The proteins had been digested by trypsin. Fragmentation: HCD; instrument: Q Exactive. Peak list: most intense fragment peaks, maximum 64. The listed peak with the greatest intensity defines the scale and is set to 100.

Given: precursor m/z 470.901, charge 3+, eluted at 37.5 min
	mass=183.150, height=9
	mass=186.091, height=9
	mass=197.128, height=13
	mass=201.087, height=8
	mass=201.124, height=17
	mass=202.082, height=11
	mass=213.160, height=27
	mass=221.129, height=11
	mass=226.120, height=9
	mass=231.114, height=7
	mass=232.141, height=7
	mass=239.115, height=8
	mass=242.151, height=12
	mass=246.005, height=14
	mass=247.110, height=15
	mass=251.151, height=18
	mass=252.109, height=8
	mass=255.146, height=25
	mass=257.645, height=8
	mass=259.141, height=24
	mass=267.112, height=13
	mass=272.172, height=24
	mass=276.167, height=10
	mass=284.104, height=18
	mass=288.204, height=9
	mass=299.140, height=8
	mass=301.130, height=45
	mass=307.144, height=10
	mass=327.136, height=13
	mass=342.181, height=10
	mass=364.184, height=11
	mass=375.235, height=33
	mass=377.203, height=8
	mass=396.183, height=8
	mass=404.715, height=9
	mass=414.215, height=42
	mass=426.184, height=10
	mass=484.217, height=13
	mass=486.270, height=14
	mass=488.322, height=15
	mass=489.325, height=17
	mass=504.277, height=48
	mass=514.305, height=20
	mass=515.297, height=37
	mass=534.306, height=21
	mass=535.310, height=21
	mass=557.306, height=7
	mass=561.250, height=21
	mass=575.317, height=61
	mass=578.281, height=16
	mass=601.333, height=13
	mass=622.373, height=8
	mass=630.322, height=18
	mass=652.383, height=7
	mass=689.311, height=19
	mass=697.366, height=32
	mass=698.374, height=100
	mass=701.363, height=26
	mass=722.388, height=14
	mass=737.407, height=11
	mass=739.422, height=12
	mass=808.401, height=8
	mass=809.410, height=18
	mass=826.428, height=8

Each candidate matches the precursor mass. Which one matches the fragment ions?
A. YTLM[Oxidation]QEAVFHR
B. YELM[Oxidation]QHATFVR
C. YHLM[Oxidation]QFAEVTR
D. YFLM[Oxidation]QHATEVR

YHLM[Oxidation]QFAEVTR, option C.

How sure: almost certain, 99%
Peak annotations: 276.167 is y(2); 375.235 is y(3); 504.277 is y(4); 575.317 is y(5); 722.388 is y(6); 301.130 is b(2); 414.215 is b(3); 561.250 is b(4); 689.311 is b(5); 259.141 is y(2)-NH3; 486.270 is y(4)-H2O; 557.306 is y(5)-H2O